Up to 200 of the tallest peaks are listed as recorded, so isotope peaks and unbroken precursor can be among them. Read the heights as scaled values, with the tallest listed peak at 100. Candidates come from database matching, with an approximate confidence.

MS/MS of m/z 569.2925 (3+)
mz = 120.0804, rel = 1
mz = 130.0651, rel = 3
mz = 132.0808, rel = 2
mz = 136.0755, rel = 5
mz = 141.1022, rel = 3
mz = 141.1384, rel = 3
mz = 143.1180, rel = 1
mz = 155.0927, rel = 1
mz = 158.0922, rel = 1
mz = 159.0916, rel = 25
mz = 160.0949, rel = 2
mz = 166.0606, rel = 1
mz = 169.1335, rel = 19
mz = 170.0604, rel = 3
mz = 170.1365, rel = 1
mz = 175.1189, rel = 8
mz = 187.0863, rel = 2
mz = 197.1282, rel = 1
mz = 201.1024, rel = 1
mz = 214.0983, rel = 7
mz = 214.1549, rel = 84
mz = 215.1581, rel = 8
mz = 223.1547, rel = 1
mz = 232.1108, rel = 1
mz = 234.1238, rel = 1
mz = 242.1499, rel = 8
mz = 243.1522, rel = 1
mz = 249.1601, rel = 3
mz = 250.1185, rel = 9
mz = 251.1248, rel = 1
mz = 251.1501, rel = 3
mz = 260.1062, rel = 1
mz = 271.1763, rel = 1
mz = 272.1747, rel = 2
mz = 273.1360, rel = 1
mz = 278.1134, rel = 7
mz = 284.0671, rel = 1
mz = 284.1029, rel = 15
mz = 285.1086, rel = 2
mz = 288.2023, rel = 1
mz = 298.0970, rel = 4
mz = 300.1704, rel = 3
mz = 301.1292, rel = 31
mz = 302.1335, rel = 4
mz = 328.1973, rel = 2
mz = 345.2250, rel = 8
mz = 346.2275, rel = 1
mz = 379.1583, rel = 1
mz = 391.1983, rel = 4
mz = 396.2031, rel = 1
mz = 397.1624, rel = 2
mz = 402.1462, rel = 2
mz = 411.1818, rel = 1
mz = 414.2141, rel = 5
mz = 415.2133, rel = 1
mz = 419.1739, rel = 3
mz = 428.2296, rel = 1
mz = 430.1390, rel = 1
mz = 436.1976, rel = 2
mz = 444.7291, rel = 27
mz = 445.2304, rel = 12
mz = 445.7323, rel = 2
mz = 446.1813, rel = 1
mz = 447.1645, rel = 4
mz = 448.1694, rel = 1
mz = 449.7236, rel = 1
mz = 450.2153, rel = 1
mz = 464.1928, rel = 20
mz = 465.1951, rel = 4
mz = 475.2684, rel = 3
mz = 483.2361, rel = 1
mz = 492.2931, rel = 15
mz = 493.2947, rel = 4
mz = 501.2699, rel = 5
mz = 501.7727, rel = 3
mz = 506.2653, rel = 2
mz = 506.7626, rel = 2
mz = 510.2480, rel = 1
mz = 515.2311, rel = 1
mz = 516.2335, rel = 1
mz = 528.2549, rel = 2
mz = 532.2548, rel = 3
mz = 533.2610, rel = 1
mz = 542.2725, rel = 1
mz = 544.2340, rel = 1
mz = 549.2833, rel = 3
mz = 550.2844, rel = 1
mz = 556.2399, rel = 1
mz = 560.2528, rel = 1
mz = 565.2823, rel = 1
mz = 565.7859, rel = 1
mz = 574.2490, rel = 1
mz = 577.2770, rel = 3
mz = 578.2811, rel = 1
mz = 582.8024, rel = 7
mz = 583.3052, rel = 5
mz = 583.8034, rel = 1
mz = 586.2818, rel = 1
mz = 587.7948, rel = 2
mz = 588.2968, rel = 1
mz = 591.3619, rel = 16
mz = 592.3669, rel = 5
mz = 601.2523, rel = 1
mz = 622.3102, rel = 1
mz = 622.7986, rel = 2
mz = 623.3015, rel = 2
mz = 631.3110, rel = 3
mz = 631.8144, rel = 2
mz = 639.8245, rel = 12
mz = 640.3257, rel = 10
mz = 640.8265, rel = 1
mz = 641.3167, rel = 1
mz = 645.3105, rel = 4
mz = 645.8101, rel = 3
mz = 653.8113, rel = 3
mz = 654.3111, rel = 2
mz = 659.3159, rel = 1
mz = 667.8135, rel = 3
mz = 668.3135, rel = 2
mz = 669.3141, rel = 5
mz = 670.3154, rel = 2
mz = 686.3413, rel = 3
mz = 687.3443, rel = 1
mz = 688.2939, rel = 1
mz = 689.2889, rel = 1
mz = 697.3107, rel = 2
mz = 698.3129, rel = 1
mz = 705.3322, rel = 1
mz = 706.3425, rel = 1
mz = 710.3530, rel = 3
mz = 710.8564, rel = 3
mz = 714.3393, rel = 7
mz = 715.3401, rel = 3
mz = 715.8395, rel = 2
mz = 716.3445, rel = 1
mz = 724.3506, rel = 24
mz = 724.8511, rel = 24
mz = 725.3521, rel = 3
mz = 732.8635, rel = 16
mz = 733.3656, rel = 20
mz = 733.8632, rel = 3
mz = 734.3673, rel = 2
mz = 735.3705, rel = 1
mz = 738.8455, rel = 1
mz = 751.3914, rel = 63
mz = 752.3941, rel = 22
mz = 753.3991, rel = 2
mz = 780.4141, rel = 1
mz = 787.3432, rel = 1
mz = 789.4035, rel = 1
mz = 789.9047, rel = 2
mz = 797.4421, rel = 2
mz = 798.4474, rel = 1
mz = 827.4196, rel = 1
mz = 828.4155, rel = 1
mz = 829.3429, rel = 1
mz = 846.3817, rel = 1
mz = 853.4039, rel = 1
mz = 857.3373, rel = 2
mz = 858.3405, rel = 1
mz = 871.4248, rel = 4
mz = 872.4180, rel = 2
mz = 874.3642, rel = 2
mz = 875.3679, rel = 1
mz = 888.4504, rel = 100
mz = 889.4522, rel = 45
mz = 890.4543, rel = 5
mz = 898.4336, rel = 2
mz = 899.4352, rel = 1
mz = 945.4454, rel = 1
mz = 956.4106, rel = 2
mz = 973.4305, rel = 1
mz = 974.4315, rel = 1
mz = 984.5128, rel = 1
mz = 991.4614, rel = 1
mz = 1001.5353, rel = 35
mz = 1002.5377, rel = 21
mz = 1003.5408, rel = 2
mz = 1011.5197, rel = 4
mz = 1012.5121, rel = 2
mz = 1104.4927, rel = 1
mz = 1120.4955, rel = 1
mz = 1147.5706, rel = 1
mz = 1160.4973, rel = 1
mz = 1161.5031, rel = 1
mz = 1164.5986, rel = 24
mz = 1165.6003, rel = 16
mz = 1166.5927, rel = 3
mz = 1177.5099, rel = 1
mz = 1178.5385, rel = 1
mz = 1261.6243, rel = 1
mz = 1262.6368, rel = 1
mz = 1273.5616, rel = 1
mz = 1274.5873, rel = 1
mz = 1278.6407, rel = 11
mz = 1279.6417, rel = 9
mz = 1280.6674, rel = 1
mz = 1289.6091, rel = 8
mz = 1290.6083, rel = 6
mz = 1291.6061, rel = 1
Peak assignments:
y7 888.45
a2 214.15
y6 751.39
y7 M+1 889.45
y8 1001.54
internal WN 301.13
y7 2+ 444.73
imm W 159.09
y11-NH3 2+ M+1 724.85
y11-NH3 2+ 724.35
y9 1164.60
y6 M+1 752.39
y8 M+1 1002.54
internal WNY 464.19
y11 2+ M+1 733.37
y9 M+1 1165.60
y11 2+ 732.86
y5 591.36
y4 492.29
y10 2+ 639.82
y7 2+ M+1 445.23
y10 1278.64
y10 2+ M+1 640.33
y10 M+1 1279.64
internal NY-CO 250.12
a2 M+1 215.16
y1 175.12
b2 242.15
y3 345.23
y9 2+ 582.80
internal NY 278.11
y7 M+2 890.45
y8 2+ 501.27
y9 2+ M+1 583.31
internal IWN 414.21
imm Y 136.08
y5 M+1 592.37
internal NYI 391.20
y7-NH3 871.42
internal WNY M+1 465.20
internal WN M+1 302.13
internal HC(cam) 298.10
y4 M+1 493.29
y10-NH3 2+ 631.31
y8 2+ M+1 501.77
y11-NH3 2+ M+2 725.35
internal IWNY 577.28
y4-NH3 475.27
internal IW 300.17
internal IH 251.15
y11 2+ M+2 733.86
y6 M+2 753.40
internal IW-CO 272.17
y11 2+ M+3 734.37
y8 M+2 1003.54
y12 2+ M+1 789.90
internal HC(cam)V 397.16
y10-NH3 2+ M+1 631.81
y3-NH3 328.20
y7 2+ M+2 445.73
internal NYIH 528.25
imm W M+1 160.09
internal HC(cam)VF 544.23
b5 705.33
y1-NH3 158.09
y12 2+ 789.40
y8-NH3 984.51
internal C(cam)V 260.11
y10-NH3 1261.62
internal C(cam)V-CO 232.11
y10 2+ M+2 640.83
b2 M+1 243.15
internal IHC(cam) 411.18
imm F 120.08
y2 288.20
internal IWNY M+1 578.28
internal IWN M+1 415.21
b3 428.23
y10-NH3 M+1 1262.64
internal NY-CO M+1 251.12
y2-NH3 271.18
internal IH-CO 223.15
y3 M+1 346.23
b4 542.27
internal WN-CO 273.14
y9 2+ M+2 583.80
y9-NH3 1147.57
internal IHC(cam)V 510.25
Best hit: (cam)-AIWNYIHC(cam)VFGIR
Confidence in the match: 0.90
Precursor mass error: -0.1 ppm | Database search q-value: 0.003 | Species: Homo sapiens

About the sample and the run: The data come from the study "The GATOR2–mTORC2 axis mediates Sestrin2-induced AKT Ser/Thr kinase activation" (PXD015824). Sample origin: Homo sapiens. Sample conditions: strain: HepG2; material: cell lysate; extract: anti-Flag pull-down; time: 24 h after adenovirus. The digest was prepared with trypsin. Instrument and fragmentation method: Orbitrap Fusion, HCD.